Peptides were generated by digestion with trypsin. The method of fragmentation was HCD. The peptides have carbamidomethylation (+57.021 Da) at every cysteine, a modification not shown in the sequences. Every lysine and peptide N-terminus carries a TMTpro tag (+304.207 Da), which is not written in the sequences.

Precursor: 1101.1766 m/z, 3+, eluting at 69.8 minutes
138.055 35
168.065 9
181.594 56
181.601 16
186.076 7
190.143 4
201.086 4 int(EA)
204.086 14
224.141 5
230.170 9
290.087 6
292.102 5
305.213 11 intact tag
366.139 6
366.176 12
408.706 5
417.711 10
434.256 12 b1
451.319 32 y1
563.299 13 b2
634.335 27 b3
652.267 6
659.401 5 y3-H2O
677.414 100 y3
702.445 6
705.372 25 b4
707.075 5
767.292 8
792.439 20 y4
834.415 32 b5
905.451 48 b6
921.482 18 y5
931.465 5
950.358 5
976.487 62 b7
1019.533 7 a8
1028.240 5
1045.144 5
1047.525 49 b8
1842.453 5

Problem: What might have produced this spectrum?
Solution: EEAAEAAAPAS[Phospho]QNGDDLENLEDPEK
Assignment confidence: high, 99%